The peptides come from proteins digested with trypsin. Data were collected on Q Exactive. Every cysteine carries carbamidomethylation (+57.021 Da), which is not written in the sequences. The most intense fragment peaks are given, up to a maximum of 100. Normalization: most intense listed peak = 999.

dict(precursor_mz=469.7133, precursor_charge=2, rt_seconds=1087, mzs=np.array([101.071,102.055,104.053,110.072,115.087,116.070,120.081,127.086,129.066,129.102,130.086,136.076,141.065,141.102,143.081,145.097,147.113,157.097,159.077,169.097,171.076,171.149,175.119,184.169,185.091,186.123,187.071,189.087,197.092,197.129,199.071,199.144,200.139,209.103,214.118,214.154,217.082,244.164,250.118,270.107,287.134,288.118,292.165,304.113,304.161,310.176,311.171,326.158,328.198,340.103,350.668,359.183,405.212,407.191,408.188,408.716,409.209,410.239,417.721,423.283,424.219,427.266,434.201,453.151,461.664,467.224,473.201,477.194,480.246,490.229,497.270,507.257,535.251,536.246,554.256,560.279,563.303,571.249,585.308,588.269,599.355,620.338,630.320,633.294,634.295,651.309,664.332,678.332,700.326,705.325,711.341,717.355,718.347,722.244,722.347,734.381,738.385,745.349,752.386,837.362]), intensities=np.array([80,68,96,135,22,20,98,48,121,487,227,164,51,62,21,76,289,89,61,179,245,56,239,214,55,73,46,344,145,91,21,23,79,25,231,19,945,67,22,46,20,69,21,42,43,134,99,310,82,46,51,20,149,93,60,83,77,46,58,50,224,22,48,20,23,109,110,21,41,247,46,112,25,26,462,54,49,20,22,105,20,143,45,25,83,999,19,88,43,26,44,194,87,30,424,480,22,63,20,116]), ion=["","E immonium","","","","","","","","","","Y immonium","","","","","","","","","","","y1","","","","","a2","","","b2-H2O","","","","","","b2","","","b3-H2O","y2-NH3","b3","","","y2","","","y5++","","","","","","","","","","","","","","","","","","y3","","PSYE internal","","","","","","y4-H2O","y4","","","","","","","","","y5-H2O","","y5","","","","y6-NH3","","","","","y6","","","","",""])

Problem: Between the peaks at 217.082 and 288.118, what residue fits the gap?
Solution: Subtraction gives 71.036, which matches the residue mass of alanine (A) (71.037).

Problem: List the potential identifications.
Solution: TDAPSYER - 99%

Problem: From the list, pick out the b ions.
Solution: b2 and b3.

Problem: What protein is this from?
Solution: General stress protein (BKP66_14985, A0AAP7N670), residues 123 to 130 (other genes whose proteins hold it: 1).

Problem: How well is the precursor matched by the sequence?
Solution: That is an error of -2.2 ppm, since the calculated m/z is 469.7143.